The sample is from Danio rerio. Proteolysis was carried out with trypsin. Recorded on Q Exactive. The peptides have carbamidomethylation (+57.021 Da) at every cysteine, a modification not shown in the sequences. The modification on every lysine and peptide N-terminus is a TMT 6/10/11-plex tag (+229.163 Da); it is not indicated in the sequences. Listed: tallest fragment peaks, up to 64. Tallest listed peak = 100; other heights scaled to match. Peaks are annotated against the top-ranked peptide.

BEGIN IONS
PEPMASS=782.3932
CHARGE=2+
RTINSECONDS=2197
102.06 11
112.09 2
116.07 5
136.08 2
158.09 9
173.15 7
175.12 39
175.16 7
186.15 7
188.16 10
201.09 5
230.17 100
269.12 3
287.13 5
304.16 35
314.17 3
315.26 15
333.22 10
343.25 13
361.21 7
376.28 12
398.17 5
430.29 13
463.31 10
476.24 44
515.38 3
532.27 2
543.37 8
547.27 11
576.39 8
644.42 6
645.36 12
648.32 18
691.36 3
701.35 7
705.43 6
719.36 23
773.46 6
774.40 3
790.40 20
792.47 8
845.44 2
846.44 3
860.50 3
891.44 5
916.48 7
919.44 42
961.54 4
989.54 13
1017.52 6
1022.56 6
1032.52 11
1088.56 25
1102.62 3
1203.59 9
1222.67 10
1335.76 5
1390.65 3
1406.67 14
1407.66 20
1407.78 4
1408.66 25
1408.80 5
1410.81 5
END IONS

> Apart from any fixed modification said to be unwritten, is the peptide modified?
No, none to report.

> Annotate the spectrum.
175.12: y1+ +R, 304.16: y2+ +E, 532.27: y4+ +VE, 645.36: y5+ +L, 774.40: y6+ +E, 845.44: y7+ +A, 916.48: y8+ +A, 1017.52: y9+ +T, 1088.56: y10+ +A, 1203.59: y11+ +D, 361.21: b1+ +M, 476.24: b2+ +D, 547.27: b3+ +A, 648.32: b4+ +T, 719.36: b5+ +A, 790.40: b6+ +A, 919.44: b7+ +E, 1032.52: b8+ +L, 158.09: y1-NH3+, 287.13: y2-NH3+, 701.35: b5-H2O+, 333.22: a1+, 691.36: a5+, 891.44: a7+, 201.09: internal AE, 314.17: internal AEL, 102.06: Imm-E, 112.09: Imm-R-NH3, 230.17: tag ion, 846.44: y7+ 13C

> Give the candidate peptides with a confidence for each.
MDATAAELVEER
Chance of being right: 99%
Looks chimeric with: LSLTESEISK (2+), giving 376.28: y1+, 430.29: b2+, 463.31: y2+, 543.37: b3+, 576.39: y3+, 644.42: b4+, 705.43: y4+, 773.46: b5+, 792.47: y5+, 860.50: b6+, 989.54: b7+, 1022.56: y7+, 1102.62: b8+, 1222.67: y9+